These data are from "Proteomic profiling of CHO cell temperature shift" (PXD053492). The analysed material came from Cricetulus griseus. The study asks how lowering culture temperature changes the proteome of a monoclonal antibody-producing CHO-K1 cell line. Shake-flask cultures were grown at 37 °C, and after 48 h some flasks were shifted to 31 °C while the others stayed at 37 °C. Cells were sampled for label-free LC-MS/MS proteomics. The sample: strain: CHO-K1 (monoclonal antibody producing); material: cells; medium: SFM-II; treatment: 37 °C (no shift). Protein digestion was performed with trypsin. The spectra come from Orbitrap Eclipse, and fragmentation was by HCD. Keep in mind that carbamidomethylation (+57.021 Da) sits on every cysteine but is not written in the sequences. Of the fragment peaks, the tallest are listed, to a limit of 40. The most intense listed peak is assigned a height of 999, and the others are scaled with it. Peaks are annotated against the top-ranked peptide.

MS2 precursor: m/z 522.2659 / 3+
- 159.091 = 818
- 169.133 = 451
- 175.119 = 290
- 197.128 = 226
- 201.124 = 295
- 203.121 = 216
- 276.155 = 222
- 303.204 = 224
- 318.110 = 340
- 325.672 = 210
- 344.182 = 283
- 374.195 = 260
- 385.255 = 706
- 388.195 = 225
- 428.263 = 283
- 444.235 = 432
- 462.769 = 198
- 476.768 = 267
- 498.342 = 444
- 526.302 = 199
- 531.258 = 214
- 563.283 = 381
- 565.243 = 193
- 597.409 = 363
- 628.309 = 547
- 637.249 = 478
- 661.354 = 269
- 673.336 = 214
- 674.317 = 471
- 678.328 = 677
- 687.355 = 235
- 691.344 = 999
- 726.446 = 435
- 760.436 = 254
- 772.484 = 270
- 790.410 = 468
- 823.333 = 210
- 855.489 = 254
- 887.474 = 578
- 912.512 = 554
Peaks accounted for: y3 at 303.204, y5 at 563.283, y6 at 691.344, y7 at 790.410, y8 at 887.474, y8^2 at 444.235, b4 at 531.258, b5 at 678.328, b6^2 at 388.195, y6-18 at 673.336, y6-17 at 674.317, int MEG at 318.110
First choice: CKELFPVQMEGVK (high, 99%)
Modifications: only the fixed ones; Precursor error: -1.9 ppm; Explained intensity: 36%; Bond coverage: 6 of 12; Observed mass: 1563.776 Da